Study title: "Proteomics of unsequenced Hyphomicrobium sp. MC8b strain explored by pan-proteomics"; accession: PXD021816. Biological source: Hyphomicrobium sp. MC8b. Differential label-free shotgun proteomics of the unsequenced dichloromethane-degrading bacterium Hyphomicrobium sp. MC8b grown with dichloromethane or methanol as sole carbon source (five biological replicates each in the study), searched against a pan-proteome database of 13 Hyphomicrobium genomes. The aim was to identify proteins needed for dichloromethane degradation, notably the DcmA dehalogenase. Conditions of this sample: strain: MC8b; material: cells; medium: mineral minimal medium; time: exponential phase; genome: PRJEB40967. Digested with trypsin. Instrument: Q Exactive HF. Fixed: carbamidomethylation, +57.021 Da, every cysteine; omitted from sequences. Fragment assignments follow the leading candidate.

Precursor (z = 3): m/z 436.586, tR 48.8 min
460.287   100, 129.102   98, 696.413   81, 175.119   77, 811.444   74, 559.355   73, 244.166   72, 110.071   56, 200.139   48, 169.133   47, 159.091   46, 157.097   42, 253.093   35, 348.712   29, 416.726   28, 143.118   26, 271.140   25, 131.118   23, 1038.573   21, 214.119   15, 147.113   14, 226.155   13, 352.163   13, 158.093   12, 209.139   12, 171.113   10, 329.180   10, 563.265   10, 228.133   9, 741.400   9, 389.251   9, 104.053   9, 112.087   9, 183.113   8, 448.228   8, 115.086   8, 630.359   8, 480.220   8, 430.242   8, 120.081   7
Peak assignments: 175.119 -> y1, 389.251 -> y3, 460.287 -> y4, 559.355 -> y5, 696.413 -> y6, 348.712 -> y6^2+, 811.444 -> y7, 1038.573 -> y9, 171.113 -> b2, 158.093 -> y1-NH3, 143.118 -> a2, 129.102 -> internal GV-CO, 157.097 -> internal GV, 200.139 -> internal NI-CO, 214.119 -> internal VN, 228.133 -> internal NI, 253.093 -> internal DH, 271.140 -> internal GVN, 352.163 -> internal DHV, 480.220 -> internal NIDH, 110.071 -> imm. H, 112.087 -> imm. R-NH3
Interpretation: LGVNIDHVATLR
Estimated confidence: confident
Formula: C57H98N18O17; Theoretical neutral mass: 1306.7357 Da; Observed mass: 1306.736 Da; Order taken from the database: L1-G2, N4-I5, T10-L11